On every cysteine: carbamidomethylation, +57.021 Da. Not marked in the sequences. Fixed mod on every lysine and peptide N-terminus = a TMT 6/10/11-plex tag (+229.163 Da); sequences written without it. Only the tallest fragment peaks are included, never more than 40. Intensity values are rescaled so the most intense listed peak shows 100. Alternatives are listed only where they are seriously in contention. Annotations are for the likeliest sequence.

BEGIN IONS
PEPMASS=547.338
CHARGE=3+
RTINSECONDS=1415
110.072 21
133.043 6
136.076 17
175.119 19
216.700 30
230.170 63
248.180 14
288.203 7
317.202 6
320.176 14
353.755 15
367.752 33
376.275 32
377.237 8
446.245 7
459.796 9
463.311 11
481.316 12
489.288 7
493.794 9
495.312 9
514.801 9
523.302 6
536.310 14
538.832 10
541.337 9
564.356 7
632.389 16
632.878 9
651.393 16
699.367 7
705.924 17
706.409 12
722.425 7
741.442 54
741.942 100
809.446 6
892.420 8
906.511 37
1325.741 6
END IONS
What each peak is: y1 = 376.275; y2 = 463.311; y3 = 564.356; y4 = 651.393; y5 = 722.425; y6 = 809.446; y7 = 906.511; y8²⁺ = 632.389; b1 = 377.237; b2²⁺ = 367.752; b4²⁺ = 459.796; b5²⁺ = 495.312; b6²⁺ = 538.832; b8²⁺ = 632.878; p-H2O³⁺ = 541.337; tag ion = 230.170
Match: FKPSASTSK (99%)
Monoisotopic mass: 1638.9913 Da | Backbone bonds with an ion: 8 of 8 | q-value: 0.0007 | Precursor neutral mass: 1638.992 Da | Order not fixed by the main ion series: none

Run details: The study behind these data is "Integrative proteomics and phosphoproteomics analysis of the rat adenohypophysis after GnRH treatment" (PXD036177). Sample origin: Rattus norvegicus. Experimental condition: material: adenohypophysis; multiplexed conditions: negative control and GnRH (gonadorelin) treated. The peptides result from digestion with trypsin. Which instrument and fragmentation? Q Exactive HF and HCD.